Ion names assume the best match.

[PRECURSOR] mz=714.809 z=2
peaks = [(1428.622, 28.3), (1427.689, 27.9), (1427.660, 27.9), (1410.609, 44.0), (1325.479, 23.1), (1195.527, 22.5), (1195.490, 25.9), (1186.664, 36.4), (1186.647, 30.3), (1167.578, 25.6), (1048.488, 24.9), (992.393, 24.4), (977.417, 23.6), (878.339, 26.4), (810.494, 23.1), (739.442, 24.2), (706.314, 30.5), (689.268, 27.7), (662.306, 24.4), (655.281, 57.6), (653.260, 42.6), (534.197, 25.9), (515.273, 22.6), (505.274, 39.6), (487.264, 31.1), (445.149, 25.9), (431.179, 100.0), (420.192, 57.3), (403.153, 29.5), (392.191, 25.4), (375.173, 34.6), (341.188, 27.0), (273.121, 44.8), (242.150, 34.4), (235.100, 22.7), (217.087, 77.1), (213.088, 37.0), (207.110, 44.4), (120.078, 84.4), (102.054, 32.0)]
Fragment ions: b2 (235.100); b5 (420.192); b7 (662.306); b12 (1195.490); y1-H2O (102.054); y2-NH3 (217.087); y8-H2O (878.339); y9-NH3 (992.393); b6-H2O (515.273); b10-H2O (977.417); a2 (207.110); a5 (392.191); parent-NH3^2+ (706.314); internal GAI (242.150); internal SGGA (273.121); internal ETAE (431.179); immonium F (120.078)
Sequence: FSGGAIECETAENT
P(correct): 0.90
Modifications: none | Cleavages seen: 4 of 13 | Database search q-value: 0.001 | Source protein: Serotransferrin (TF, Q29443) | Protein positions: 383-396 | Species: Bos taurus

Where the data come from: The biological material was derived from Homo sapiens. Experimental condition: run type: fraction series; strain: IHW09075; material: HLA-homozygous B lymphoblastoid cells; medium: RPMI with 15% fetal bovine serum and sodium pyruvate; extract: HLA-DQ-bound peptides (SPVL3 antibody affinity eluate); fraction: RP-HPLC fraction 19. The peptides were not produced by a protease digestion step. The spectra were recorded on TripleTOF 5600.